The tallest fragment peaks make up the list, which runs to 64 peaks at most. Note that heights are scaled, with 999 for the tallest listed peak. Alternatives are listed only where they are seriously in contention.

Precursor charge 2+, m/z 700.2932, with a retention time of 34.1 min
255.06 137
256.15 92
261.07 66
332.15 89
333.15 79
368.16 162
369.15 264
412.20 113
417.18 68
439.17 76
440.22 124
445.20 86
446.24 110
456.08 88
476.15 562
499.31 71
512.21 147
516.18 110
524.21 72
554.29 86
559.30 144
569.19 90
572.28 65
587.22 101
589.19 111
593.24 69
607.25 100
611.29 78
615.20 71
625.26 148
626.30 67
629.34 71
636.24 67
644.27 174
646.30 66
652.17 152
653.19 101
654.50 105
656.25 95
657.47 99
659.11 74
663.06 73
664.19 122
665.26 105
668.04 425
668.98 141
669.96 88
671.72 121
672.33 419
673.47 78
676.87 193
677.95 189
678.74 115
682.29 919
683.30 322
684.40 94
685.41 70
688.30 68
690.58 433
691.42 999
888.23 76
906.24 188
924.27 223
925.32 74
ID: M(ox)DC(cam)TWTLPGM(ox)R
Confidence: fairly high
Close rivals: n/a
Elemental formula: C57H90N16O19S3 | Calculated monoisotopic mass: 1398.5730 Da | Matched intensity: 23% | Cleavages seen: 4 of 10 | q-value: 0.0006 | Neutral mass: 1398.572 Da | Order taken from the database: M1-D2, C3-T4, W5-T6, P8-R11
Peak assignments:
476.15	y4
524.21	b4
569.19	y9 2+
572.28	y5-NH3
589.19	y5
691.42	parent-H2O 2+
906.24	b7-H2O
924.27	b7
925.32	b7 M+1

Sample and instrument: The sample: run type: standard; material: synthetic tryptic peptide pool. Acquired on Orbitrap Fusion ETD with CID. MS2 resolution: low (0.5 m/z tolerance). No biological sample was used; the peptides were synthesised.